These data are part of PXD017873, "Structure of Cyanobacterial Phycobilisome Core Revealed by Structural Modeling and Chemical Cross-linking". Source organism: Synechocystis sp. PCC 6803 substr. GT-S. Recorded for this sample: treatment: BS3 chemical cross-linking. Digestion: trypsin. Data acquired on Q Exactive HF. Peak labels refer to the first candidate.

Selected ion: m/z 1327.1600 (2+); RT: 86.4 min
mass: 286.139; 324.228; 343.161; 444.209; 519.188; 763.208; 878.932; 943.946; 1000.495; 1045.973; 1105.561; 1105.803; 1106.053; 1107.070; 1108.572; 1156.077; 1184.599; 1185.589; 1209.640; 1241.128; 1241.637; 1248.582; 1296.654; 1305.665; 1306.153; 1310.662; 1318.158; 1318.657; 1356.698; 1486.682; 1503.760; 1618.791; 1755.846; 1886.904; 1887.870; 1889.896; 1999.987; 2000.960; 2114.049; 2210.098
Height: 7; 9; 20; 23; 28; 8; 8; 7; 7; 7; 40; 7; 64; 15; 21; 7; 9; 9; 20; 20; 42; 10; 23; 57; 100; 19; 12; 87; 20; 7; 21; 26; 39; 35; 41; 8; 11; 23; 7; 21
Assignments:
y(11)	1108.57
y(12)	1209.64
y(13)	1356.70
y(14)	1503.76
y(15)	1618.79
y(16)	1755.85
y(17)	1886.90
y(17)^2	943.95
y(18)	1999.99
y(18)^2	1000.50
y(20)	2210.10
y(20)^2	1105.56
y(21)^2	1156.08
y(22)^2	1184.60
y(23)^2	1241.13
b(2)	286.14
b(3)	343.16
b(4)	444.21
b(17)-H2O	1889.90
p-H2O^2	1318.16
p-NH3^2	1318.66
PII internal	324.23
y(20)^2 iso1	1106.05
y(23)^2 iso1	1241.64
Shortlist:
  [Carbamyl]-EIGTPIIMHDFFTGGFTANTTLAR - 85%
Molecular formula: C119H181N31O36S; Calculated mass: 2652.3006 Da; Precursor mass error: +1.8 ppm; Intensity explained: 61%; Backbone bonds with an ion: 12 of 23; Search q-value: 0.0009; Source protein: Ribulose bisphosphate carboxylase large chain (cbbL, P54205); Protein's organism: Synechocystis sp.